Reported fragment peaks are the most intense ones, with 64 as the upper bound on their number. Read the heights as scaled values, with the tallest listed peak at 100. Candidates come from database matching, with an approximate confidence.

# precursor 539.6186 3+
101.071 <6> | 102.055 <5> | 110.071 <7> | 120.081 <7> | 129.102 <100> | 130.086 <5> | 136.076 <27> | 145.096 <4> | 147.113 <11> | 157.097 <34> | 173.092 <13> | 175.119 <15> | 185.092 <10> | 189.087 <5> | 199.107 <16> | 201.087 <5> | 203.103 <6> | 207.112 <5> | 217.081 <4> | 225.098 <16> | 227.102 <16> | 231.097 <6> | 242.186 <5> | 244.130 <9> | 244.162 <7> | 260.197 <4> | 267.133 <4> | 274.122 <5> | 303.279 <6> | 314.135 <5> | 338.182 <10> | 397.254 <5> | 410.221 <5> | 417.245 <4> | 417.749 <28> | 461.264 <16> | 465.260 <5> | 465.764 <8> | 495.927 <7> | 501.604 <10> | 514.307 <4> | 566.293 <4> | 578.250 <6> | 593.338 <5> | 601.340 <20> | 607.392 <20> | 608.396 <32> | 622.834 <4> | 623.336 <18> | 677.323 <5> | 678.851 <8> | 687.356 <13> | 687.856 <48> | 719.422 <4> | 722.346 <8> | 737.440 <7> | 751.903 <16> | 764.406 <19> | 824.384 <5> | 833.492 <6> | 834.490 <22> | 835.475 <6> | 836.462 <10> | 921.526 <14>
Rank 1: SHILDSSIYSNRPK (secure, 99%)
Theoretical neutral mass: 1615.8318 Da; Precursor mass error: +1.3 ppm; Backbone bonds with an ion: 7 of 13; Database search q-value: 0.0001; Organism: Homo sapiens; Precursor neutral mass: 1615.834 Da
Fragment matches: 110.071 (Imm-H), 129.102 (y1-18), 130.086 (y1-17), 136.076 (Imm-Y), 147.113 (y1), 225.098 (b2), 338.182 (b3), 514.307 (y4), 566.293 (b5), 601.340 (y5), 722.346 (b7-18), 764.406 (y6)
Probably mixed in: GVSPEPIHLK, charge 2, m/z 538.81; its peaks: 157.097 (b2), 244.130 (b3), 260.197 (y2), 397.254 (y3), 607.392 (y5), 833.492 (y7)

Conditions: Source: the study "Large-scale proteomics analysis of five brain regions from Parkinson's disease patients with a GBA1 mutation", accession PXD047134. Sample organism: Homo sapiens. Sample details: material: brain tissue; clinical group: idiopathic Parkinson's disease. The peptides result from digestion with trypsin. MS/MS on Q Exactive HF, fragmentation by HCD.